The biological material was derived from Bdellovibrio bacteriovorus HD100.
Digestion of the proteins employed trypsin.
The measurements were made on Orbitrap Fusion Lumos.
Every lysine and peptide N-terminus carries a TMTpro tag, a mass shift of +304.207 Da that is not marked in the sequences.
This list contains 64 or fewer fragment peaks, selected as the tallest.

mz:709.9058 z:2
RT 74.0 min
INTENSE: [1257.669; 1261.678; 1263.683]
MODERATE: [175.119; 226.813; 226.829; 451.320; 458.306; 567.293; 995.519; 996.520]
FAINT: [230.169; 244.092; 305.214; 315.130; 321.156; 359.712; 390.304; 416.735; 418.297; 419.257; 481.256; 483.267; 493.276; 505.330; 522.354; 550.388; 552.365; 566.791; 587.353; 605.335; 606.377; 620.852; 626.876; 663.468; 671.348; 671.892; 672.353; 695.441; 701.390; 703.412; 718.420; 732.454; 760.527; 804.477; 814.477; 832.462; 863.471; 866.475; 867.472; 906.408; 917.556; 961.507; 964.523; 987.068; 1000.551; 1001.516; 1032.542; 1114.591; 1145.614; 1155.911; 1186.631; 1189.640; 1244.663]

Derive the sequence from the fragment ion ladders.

A neutral mass of 1417.797 Da follows from the precursor at m/z 709.9058 with charge 2+.

The y-ion series, read from the C-terminus, with a start of 19.018 (water plus a proton):
y1 175.119: +156.101 = R
y? 458.306: +283.187 = residues left unassigned
y? 587.353: +129.047 = E
y? 701.390: +114.037 = N
y? 814.477: +113.087 = L/I
y? 1000.551: +186.074 = W
Final y -> MH+: 418.25 = N with the terminal +304.21

b ions, from the N-terminus, starting at a proton (1.007):
b1 419.257: +418.250 = N with the terminal +304.21
b2 605.335: +186.078 = W
b3 718.420: +113.085 = L/I
b4 832.462: +114.042 = N
b5 961.507: +129.045 = E
b6 1032.542: +71.035 = A
The last b ion falls 368.25 short of MH+ minus water, which corresponds to residues left unassigned

Given the precursor mass, the b ion at 1032.542 and the y ion at 175.119 break bonds that are 212.15 apart: perhaps L/I + V (order unknown)

From these steps alone: NWLNEA<212.15>R. I and L are not distinguished.

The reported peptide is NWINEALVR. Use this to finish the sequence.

212.15 Da is LV, whose residues add up to 212.152.
Calculated mass 1417.800 Da; observed 1417.797 Da.

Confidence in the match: almost certain, 99%
Peak assignments: 175.119 (y1), 458.306 (y4), 587.353 (y5), 701.390 (y6), 814.477 (y7), 1000.551 (y8), 419.257 (b1), 605.335 (b2), 718.420 (b3), 832.462 (b4), 961.507 (b5), 1032.542 (b6), 305.214 (intact tag)